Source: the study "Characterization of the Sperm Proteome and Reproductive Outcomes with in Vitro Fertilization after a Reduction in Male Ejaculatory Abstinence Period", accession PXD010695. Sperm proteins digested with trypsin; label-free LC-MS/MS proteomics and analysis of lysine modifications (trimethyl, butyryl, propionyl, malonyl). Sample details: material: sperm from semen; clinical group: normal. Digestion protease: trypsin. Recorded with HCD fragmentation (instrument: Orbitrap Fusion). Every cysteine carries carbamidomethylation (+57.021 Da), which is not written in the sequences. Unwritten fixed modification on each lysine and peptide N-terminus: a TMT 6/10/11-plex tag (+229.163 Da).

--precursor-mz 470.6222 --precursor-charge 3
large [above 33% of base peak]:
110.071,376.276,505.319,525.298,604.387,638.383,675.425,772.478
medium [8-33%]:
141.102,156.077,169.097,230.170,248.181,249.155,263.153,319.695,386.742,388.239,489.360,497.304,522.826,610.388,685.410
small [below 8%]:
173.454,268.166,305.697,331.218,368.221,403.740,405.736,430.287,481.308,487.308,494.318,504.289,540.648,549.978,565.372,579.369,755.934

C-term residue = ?
Lysine, written K.

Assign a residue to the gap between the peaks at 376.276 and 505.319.
Subtraction gives 129.043, which matches the residue mass of glutamate (E) (129.043).

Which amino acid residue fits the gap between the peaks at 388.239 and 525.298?
The match is histidine (H): gap 137.059, residue mass 137.059.

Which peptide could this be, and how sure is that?
TGHLPAVEK [almost certain, 99%]

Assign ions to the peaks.
b3 525.298 | y3 604.387 | y1 376.276 | y2 505.319 | y4 675.425 | y5 772.478 | b4 638.383 | immonium H 110.071 | a3 497.304 | internal-PA 169.097 | b3(2+) 263.153 | cleaved tag 230.170 | y5(2+) 386.742 | a4 610.388 | internal-PA-CO 141.102 | b2 388.239 | b4(2+) 319.695 | y2-H2O 487.308 | b6(2+) 403.740 | internal-PAV 268.166 | b5(2+) 368.221 | b1 331.218

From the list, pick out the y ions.
y1, y2, y3, y4 and y5.

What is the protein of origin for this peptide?
Ankyrin repeat and SAM domain-containing protein 1A (ANKS1A, Q92625), residues 13 to 21.

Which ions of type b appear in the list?
b1, b2, b3, b4, b5 and b6.

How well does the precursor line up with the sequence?
The m/z calculates to 470.6221, so the error is +0.3 ppm.